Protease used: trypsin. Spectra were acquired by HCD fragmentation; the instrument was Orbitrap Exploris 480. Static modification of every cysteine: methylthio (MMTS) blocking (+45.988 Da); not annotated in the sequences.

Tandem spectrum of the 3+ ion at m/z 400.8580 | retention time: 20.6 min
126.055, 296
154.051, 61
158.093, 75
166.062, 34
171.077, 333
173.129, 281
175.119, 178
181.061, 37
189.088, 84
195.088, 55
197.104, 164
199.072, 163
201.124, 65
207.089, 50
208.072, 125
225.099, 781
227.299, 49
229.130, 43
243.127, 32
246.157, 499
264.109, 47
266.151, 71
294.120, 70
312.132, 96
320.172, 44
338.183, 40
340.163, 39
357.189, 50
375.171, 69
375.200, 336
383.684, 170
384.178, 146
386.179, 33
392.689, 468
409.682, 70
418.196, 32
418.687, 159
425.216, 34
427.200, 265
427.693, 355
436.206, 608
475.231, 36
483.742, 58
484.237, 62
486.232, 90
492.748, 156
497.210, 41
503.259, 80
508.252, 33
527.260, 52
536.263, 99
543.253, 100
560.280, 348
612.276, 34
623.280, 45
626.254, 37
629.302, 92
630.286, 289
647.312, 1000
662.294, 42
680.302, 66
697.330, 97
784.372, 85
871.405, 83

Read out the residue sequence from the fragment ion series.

The 3+ precursor at m/z 400.8580 corresponds to a neutral mass of 1199.552 Da.

With water plus a proton (19.018) as the starting point, the y ladder from the C-terminus reads:
y1 175.119: +156.101 = R
y2 246.157: +71.038 = A
y3 375.200: +129.043 = E
y4 503.259: +128.059 = Q
y5 560.280: +57.021 = G
y6 647.312: +87.032 = S
y7 784.372: +137.060 = H
y8 871.405: +87.033 = S
Between the last y ion and the whole peptide (MH+): 329.15 = residues not identified by this step

These singly charged ions give only part of the sequence: <gap 329.15>SHSGQEAR.

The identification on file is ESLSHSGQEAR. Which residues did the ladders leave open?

The gap of 329.15 is ESL, calculated 329.159.
The peptide's calculated mass is 1199.553 Da.

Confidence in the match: 0.99
Matched peaks: 647.312 y6; 225.099 int(SH); 436.206 y8++; 246.157 y2; 392.689 y7++; 427.693 y8-NH3++; 560.280 y5; 375.200 y3; 630.286 y6-NH3; 173.129 int(SL-CO); 427.200 y8-H2O++; 175.119 y1; 383.684 y7-H2O++; 197.104 int(SH-CO); 199.072 b2-H2O; 492.748 y9++; 384.178 y7-NH3++; 543.253 y5-NH3; 536.263 y10++; 312.132 int(SHS); 629.302 y6-H2O; 486.232 y4-NH3; 784.372 y7; 189.088 a2; 871.405 y8; 503.259 y4; 158.093 y1-NH3; 294.120 int(SHS-H2O); 680.302 b7-H2O; 201.124 int(SL); 484.237 y9-NH3++; 483.742 y9-H2O++; 527.260 y10-H2O++; 357.189 y3-H2O; 207.089 int(SH-H2O); 623.280 b6-H2O; 320.172 int(LSH-H2O); 229.130 y2-NH3; 338.183 int(LSH); 425.216 int(SLSH); 243.127 y4-H2O++